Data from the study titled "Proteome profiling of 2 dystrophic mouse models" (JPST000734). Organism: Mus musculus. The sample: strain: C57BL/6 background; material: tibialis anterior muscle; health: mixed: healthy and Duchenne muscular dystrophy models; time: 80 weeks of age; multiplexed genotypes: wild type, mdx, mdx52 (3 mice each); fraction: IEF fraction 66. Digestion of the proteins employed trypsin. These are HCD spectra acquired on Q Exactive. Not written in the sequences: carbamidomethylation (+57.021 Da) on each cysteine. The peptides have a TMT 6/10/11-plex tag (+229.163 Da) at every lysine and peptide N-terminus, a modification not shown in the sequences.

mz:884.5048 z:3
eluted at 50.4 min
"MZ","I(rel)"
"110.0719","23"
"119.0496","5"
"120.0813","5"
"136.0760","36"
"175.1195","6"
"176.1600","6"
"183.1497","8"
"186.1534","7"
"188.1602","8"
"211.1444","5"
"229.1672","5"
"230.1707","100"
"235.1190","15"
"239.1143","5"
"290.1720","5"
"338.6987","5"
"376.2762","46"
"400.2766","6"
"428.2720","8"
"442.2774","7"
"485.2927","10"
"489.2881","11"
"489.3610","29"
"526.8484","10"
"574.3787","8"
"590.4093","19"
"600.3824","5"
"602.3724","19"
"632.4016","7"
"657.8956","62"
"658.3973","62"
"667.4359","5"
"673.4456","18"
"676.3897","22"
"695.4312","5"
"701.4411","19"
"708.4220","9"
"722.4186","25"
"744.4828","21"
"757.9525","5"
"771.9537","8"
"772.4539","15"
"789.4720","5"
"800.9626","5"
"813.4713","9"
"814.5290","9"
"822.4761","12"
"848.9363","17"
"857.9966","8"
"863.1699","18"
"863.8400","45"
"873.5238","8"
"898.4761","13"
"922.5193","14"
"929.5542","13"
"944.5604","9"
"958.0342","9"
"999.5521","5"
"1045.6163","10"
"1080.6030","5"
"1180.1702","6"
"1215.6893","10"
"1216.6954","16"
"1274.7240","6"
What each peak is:
376.28 → y1 +K
489.36 → y2 +L
590.41 → y3 +T
428.27 → b2 +PT
485.29 → b3 +G
695.43 → b5 +PI
526.85 → b6^2+ +K
600.38 → b7^2+ +F
657.90 → b8^2+ +D
722.42 → b9^2+ +E
771.95 → b10^2+ +V
822.48 → b11^2+ +T
858.00 → b12^2+ +A
922.52 → b13^2+ +E
958.03 → b14^2+ +A
673.45 → y4-CH4SO
744.48 → y5-CH4SO
873.52 → y6-CH4SO
944.56 → y7-CH4SO
1045.62 → y8-CH4SO
813.47 → b11-H2O^2+
400.28 → a2
667.44 → a5
863.17 → precursor-CH4SO^3+
120.08 → immonium F
230.17 → cleaved tag
658.40 → b8^2+ isotope
Sequence: PTGPIKFDEVTAEAM(ox)TLK (high)
Formula: C111[13C]12H202N23[15N]3O35S
Monoisotopic mass: 2650.4860 Da
Explained intensity: 57%
Cleavages seen: 15 of 17
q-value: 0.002
Taxon: Mus musculus
Residues the ladder does not order: P1-T2, P4-I5